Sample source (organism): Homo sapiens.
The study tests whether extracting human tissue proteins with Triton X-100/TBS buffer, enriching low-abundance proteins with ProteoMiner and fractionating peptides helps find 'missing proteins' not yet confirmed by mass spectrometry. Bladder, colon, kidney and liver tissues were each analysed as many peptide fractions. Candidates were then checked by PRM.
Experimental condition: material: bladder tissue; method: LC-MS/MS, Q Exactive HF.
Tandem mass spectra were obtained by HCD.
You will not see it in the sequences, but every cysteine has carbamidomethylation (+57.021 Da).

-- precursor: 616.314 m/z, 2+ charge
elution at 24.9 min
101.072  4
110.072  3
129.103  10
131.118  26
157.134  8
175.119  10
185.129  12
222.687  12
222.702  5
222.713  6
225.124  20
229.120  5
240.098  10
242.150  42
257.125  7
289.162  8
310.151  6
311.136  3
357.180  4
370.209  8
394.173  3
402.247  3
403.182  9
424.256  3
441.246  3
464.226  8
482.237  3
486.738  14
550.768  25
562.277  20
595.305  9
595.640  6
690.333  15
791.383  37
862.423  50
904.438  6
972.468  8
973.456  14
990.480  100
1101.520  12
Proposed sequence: IQQATQCLNR (99%)
PTMs: only the fixed ones
Explained intensity: 72%
Backbone bonds with an ion: 8 of 9
Precursor neutral mass: 1230.613 Da
Order not fixed by the main ion series: I1-Q2
Labelled peaks: {"175.119": "y1", "289.162": "y2", "402.247": "y3", "562.277": "y4", "690.333": "y5", "791.383": "y6", "862.423": "y7", "990.480": "y8", "242.150": "b2", "370.209": "b3", "441.246": "b4", "972.468": "y8-18", "973.456": "y8-17", "486.738": "y8-18^2+", "1101.520": "y9-17", "550.768": "y9-18^2+", "225.124": "b2-17", "257.125": "int(QQ)", "101.072": "imm Q"}